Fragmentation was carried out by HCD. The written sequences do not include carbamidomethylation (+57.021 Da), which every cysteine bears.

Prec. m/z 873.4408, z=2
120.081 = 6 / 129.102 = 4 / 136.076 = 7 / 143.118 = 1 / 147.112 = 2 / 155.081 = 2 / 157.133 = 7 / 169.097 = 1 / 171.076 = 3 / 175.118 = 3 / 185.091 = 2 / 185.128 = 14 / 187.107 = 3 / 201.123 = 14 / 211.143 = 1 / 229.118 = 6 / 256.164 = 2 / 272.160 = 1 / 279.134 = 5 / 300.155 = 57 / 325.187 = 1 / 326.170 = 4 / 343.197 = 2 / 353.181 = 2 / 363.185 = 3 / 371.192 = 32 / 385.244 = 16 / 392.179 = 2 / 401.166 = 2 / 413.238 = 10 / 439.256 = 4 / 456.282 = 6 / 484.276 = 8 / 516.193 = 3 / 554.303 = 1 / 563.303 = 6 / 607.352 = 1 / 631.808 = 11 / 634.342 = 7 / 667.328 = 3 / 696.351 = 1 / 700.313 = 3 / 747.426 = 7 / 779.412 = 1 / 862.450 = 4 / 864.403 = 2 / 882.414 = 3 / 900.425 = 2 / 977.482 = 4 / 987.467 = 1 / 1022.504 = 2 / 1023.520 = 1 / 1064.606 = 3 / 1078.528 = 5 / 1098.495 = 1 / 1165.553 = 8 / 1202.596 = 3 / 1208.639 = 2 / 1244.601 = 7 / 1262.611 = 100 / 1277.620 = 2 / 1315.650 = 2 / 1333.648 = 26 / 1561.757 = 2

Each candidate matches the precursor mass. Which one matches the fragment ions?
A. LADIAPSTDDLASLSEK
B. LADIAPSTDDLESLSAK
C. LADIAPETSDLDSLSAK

Option A: LADIAPSTDDLASLSEK.

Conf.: firm
Annotated peaks: y1-18 (129.102), y1 (147.112), a2 (157.133), int(AP) (169.097), int(PS) (185.091), b2 (185.128), int(SL) (201.123), int(DI) (229.118), a3 (272.160), b3 (300.155), y3 (363.185), int(ADIA) (371.192), a4 (385.244), int(PSTD) (401.166), b4 (413.238), a5 (456.282), b5 (484.276), int(PSTDD) (516.193), y5 (563.303), y12(2+) (631.808), y6 (634.342), y13(2+) (667.328), y7 (747.426), y8 (862.450), y9 (977.482), y10 (1078.528), y11 (1165.553), y12-18 (1244.601), y12 (1262.611), y13 (1333.648), y15 (1561.757)